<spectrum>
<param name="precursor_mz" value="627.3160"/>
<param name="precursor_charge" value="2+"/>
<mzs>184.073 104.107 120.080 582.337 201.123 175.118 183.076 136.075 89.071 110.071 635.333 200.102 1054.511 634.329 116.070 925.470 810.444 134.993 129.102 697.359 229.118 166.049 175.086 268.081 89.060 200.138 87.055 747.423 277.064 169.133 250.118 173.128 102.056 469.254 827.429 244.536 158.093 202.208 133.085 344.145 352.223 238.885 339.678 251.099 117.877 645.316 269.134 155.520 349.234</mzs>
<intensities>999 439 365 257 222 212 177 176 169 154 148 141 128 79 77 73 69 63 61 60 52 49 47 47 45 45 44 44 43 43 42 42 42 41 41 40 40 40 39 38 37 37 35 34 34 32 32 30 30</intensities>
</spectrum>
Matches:
1. AQEDLDLFFR: 99%
PTMs: none | Chemical formula: C57H84N14O18 | Precursor error: +6.9 ppm | Peptide ends: one end was not made by the enzyme
Assignments:
m/z 120.080: F immonium
m/z 582.337: y4+
m/z 175.118: y1+
m/z 183.076: b2-NH3+
m/z 200.102: b2+
m/z 1054.511: y8+
m/z 925.470: y7+
m/z 810.444: y6+
m/z 697.359: y5+
m/z 102.056: E immonium
m/z 469.254: y3+
m/z 158.093: y1-NH3+
m/z 344.145: int DLD

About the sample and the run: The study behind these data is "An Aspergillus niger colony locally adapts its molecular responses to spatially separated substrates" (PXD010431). Biological source: Aspergillus niger. Experimental condition: extract: tryptic peptides. The protease used was trypsin. Acquired on Q Exactive.